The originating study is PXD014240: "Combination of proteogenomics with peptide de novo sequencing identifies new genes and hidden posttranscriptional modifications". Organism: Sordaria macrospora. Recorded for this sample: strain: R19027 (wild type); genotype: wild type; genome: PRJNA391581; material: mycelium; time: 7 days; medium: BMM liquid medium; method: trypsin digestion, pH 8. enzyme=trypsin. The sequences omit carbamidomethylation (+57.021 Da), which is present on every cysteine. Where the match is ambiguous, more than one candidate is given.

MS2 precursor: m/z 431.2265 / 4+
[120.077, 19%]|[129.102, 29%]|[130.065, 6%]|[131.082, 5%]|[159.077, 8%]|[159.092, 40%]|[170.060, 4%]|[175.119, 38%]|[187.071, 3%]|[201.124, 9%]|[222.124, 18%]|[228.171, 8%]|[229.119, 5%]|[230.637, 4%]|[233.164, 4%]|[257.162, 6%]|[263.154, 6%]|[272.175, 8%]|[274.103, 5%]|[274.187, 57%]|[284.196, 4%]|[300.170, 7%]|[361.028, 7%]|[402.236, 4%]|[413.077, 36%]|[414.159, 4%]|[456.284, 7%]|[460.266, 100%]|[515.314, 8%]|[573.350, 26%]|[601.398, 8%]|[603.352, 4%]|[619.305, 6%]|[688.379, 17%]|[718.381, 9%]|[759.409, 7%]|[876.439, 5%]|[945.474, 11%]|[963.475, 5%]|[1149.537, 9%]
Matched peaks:
  131.082 internal TG-CO
  159.077 internal TG
  159.092 imm. W
  175.119 y1
  187.071 internal AD
  201.124 internal LD-CO
  222.124 y3-NH3 2+
  228.171 b2
  229.119 internal LD
  230.637 y3 2+
  257.162 y2-NH3
  272.175 internal LW-CO
  274.103 internal DTG
  274.187 y2
  300.170 internal LW
  456.284 b4
  460.266 y3
  573.350 y4
  603.352 b5
  688.379 y5
  718.381 b6
  759.409 y6
  876.439 b8
  945.474 b9-H2O
  963.475 b9
  1149.537 b11
Possible peptides:
  VKLDFDTGSADLWVR 98%
Modified residues: none; Calculated monoisotopic mass: 1720.8784 Da; Precursor mass error: -0.9 ppm; Share of listed intensity explained: 75%; Protein match: Peptidase A1 domain-containing protein (SMACR_07843, A0A8S8ZLD4); Location: 130-144; Taxon: Sordaria macrospora; Precursor neutral mass: 1720.877 Da; Order not shown by the fragments: V1-K2, L3-D4, T7-G8